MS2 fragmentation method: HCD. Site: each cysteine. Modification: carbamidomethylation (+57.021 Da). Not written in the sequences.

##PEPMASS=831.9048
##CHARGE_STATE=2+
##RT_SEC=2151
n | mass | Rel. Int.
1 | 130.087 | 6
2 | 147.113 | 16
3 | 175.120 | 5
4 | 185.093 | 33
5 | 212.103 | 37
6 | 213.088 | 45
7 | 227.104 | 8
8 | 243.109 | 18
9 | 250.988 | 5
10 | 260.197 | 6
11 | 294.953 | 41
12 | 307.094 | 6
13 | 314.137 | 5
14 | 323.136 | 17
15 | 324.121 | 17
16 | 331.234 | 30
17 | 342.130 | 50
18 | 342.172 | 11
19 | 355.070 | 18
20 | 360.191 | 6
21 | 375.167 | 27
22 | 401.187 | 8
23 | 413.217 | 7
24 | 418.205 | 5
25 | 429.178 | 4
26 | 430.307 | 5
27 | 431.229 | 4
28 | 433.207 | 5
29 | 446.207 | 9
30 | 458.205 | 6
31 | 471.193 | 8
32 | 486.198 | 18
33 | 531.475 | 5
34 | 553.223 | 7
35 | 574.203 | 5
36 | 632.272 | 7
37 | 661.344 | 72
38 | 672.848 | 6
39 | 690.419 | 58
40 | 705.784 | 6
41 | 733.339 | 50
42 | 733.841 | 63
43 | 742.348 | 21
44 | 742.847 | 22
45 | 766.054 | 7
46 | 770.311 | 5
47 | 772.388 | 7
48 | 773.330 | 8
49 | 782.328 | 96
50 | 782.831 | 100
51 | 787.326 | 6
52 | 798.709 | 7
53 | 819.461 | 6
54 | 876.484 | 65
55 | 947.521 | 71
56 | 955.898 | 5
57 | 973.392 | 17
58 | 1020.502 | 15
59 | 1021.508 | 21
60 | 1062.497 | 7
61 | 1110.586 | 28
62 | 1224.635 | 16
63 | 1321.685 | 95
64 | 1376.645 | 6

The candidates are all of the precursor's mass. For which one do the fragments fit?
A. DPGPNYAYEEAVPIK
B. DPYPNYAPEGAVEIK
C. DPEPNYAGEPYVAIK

Which one? C, DPEPNYAGEPYVAIK. Matched b and y ions per candidate: 3 for A, 3 for B and 17 for C.

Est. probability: 0.99
Fragment annotation:
- 147.113: y1
- 260.197: y2
- 331.234: y3
- 430.307: y4
- 690.419: y6
- 819.461: y7
- 876.484: y8
- 947.521: y9
- 1110.586: y10
- 1224.635: y11
- 1321.685: y12
- 661.344: y12++
- 213.088: b2
- 342.130: b3
- 553.223: b5
- 787.326: b7
- 973.392: b9
- 130.087: y1-NH3
- 324.121: b3-H2O
- 185.093: a2
- 314.137: a3
- 212.103: int. PN
- 227.104: int. PE
- 360.191: int. PYV
- 375.167: int. PNY
- 431.229: int. PYVA
- 446.207: int. PNYA
- 632.272: int. PNYAGE